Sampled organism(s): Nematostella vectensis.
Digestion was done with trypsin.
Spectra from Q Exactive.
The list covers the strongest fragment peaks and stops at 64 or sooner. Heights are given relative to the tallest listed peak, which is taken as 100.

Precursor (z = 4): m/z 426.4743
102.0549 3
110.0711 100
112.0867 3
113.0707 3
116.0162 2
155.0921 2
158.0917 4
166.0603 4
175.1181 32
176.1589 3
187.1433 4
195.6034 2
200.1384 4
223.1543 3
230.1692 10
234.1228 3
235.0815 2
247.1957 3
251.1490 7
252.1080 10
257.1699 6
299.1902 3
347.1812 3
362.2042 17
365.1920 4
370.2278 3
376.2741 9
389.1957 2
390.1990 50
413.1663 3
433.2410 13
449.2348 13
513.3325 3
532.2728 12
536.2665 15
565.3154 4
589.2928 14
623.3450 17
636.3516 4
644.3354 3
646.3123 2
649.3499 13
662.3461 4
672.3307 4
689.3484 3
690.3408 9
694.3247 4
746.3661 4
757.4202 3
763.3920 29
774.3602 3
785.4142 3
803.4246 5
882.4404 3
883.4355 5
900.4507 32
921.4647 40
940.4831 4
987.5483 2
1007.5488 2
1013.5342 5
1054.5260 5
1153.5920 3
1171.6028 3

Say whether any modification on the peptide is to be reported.
Yep: a TMT 6/10/11-plex tag on the N-terminus and carbamidomethylation on C1.

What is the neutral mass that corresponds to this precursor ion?
Mass (neutral) 1701.868 Da, computed as (m/z − 1.00728) × 4.

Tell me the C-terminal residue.
Arginine (R)

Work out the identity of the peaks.
175.1181 [y1] | 449.2348 [y3] | 536.2665 [y4] | 649.3499 [y5] | 763.3920 [y6] | 900.4507 [y7] | 1013.5342 [y8] | 1171.6028 [y10] | 390.1990 [b1] | 532.2728 [b3] | 589.2928 [b4] | 690.3408 [b5] | 803.4246 [b6] | 940.4831 [b7] | 1054.5260 [b8] | 158.0917 [y1-NH3] | 746.3661 [y6-NH3] | 882.4404 [y7-H2O] | 1153.5920 [y10-H2O] | 672.3307 [b5-H2O] | 785.4142 [b6-H2O] | 362.2042 [a1] | 433.2410 [a2] | 662.3461 [a5] | 223.1543 [int(LH-CO)] | 251.1490 [int(LH)] | 252.1080 [int(HN)] | 365.1920 [int(LHN)] | 110.0711 [immonium H] | 112.0867 [immonium R-NH3] | 230.1692 [intact tag]

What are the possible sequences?
[+229.1629]-C[+57.0215]AAGTLHNLSHHR 99%

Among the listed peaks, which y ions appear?
y1, y3, y4, y5, y6, y7, y8 and y10.

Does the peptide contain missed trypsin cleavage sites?
Zero.